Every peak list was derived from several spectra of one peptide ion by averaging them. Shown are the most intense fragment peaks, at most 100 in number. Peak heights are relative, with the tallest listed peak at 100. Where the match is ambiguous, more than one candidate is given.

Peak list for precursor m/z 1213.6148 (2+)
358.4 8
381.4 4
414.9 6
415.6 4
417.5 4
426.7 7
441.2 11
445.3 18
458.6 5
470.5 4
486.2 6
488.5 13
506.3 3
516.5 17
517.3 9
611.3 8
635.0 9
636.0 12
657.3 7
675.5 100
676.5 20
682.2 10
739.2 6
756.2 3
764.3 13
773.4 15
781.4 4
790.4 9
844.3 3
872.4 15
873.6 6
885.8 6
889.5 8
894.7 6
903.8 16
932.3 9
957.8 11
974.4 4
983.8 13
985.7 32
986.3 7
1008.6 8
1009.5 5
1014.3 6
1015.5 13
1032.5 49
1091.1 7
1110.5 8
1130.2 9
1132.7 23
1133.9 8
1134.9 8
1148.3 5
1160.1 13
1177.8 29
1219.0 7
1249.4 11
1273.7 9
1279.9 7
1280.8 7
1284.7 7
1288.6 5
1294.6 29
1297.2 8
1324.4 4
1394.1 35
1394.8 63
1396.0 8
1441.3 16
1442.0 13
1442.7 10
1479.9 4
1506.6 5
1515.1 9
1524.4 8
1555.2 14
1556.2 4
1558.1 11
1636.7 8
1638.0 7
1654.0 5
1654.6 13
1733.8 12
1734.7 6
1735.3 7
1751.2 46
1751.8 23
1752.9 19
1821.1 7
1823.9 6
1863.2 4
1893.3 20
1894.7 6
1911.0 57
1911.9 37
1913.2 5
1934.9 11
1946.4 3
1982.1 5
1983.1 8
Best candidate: [TMT6plex]-QSAPC[Carbamidomethyl]VLFFDELDSIATQR
Confidence in the match: 99%
Formula: C104[13C]4H169N26[15N]O34S; Intensity explained: 51%; Bond coverage: 12 of 18; Residues the ladder does not order: P4-C5, S14-R19
What each peak is: [(358.4, "b1"), (445.3, "b2"), (488.5, "a3"), (516.5, "b3"), (675.5, "y6"), (676.5, "y6 iso1"), (756.2, "b5-NH3"), (773.4, "b5"), (790.4, "y7"), (872.4, "b6"), (903.8, "y8"), (957.8, "a7"), (985.7, "b7"), (1015.5, "y9-NH3"), (1032.5, "y9"), (1132.7, "b8"), (1133.9, "b8 iso1"), (1279.9, "b9"), (1294.6, "y11"), (1394.8, "b10"), (1654.0, "y14"), (1733.8, "b13-H2O"), (1734.7, "b13-H2O iso1"), (1751.8, "b13"), (1752.9, "b13 iso1"), (1821.1, "b14-H2O"), (1911.0, "y16"), (1911.9, "y16 iso1"), (1934.9, "b15-NH3"), (1982.1, "y17")]

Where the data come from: The specimen is from Zea mays. Dissociation method: CID. The fragment scans are low resolution (about ±0.5 m/z).